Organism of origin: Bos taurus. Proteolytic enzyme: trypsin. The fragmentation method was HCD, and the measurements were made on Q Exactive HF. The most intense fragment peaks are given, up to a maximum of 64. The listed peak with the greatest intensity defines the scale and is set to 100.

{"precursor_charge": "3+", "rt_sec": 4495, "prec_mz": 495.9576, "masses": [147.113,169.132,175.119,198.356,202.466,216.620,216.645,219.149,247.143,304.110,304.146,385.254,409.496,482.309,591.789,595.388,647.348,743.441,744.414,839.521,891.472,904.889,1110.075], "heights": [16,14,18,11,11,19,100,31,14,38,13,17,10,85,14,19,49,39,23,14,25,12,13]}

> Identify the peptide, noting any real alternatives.
RVLYDPFLPPLR
Match confidence: almost certain

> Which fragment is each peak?
175.119 y1+, 385.254 y3+, 482.309 y4+, 595.388 y5+, 647.348 b5+, 744.414 b6+, 839.521 y7+, 891.472 b7+

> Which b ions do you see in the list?
b5, b6 and b7.

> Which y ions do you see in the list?
y1, y3, y4, y5 and y7.

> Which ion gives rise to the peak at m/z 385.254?
The peak at m/z 385.254 is the ion y3+, which here means the last 3 residues (PLR), charge 1+.

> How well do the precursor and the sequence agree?
With a calculated m/z of 495.9574, the error comes to +0.4 ppm.